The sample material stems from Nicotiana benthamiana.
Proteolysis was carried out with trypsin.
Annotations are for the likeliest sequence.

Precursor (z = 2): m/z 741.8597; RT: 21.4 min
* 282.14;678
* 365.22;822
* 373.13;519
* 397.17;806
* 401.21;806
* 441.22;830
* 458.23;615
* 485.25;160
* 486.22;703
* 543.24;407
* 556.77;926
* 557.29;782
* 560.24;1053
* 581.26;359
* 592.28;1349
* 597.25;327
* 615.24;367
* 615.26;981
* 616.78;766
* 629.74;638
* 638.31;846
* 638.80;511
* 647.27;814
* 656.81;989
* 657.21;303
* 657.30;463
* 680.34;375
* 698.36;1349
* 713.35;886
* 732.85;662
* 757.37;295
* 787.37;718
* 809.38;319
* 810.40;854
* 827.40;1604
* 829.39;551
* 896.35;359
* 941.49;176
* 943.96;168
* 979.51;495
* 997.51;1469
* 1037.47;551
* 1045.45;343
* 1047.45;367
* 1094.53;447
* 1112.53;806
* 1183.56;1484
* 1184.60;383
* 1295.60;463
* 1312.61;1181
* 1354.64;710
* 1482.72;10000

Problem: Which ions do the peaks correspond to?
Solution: y5+ (698.36), y6+ (827.40), y8+ (997.51), y9+ (1112.53), y9++ (556.77), y10+ (1183.56), y10++ (592.28), y11+ (1312.61), y11++ (656.81), y12++ (713.35), b5+ (486.22), b6+ (543.24), b10+ (1045.45), y5-H2O+ (680.34), y6-H2O+ (809.38), y9-H2O+ (1094.53), y11-NH3+ (1295.60), b3-H2O+ (282.14), b7-H2O+ (638.31), a5+ (458.23), precursor-H2O++ (732.85), precursor+ (1482.72)

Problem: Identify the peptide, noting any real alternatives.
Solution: {"GLEADGLEEMYKK": "99%"}

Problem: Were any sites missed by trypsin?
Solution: 1, namely after K12.

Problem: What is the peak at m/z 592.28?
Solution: The peak at m/z 592.28 is assigned to y10++, which represents the last 10 residues (ADGLEEMYKK), charge 2+.

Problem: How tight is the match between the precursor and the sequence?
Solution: From the calculated m/z, 741.8609, an error of -1.6 ppm follows.